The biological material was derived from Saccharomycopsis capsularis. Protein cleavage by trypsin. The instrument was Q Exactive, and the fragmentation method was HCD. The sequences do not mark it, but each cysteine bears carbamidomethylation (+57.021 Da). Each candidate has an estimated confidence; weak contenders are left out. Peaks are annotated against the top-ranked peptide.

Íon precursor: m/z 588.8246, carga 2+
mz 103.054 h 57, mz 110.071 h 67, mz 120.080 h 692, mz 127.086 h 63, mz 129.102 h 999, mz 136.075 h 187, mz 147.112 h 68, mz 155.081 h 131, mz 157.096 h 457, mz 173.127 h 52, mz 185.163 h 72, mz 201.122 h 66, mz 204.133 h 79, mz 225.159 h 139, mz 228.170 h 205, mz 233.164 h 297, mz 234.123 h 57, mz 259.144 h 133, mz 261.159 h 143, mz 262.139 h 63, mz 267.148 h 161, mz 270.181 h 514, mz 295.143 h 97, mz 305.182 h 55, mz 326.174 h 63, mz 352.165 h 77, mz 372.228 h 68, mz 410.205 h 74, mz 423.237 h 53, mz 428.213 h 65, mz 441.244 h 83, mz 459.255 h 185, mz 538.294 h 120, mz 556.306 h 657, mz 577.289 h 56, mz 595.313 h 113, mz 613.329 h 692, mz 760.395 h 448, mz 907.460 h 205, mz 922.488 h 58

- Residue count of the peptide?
  A total of 12 residues.

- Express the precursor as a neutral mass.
  Applying (m/z − 1.00728) × 2 yields 1175.635 Da.

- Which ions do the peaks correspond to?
  147.112 [y1 +K]; 204.133 [y2 +G]; 305.182 [y3 +T]; 459.255 [y5 +PG]; 556.306 [y6 +P]; 613.329 [y7 +G]; 760.395 [y8 +F]; 907.460 [y9 +F]; 157.096 [b2 +GV]; 270.181 [b3 +L]; 441.244 [y5-H2O]; 538.294 [y6-H2O]; 595.313 [y7-H2O]; 129.102 [a2]; 127.086 [int. GP-CO]; 155.081 [int. GP]; 233.164 [int. LF-CO]; 261.159 [int. LF]; 267.148 [int. FF-CO]; 295.143 [int. FF]; 352.165 [int. FFG]; 410.205 [int. PPGTG]; 120.080 [immonium F]

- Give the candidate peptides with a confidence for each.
  GVLFFGPPGTGK (prob. 99%)

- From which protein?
  AAA family ATPase (DASC09_051780, A0AAV5QSQ0, Saccharomycopsis crataegensis), residues 524 to 535.

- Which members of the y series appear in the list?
  y1, y2, y3, y5, y6, y7, y8 and y9.

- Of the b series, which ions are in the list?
  b2 and b3.

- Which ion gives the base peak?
  mz=129.102; ion=a2; description=the first 2 residues (GV), charge 1+, minus CO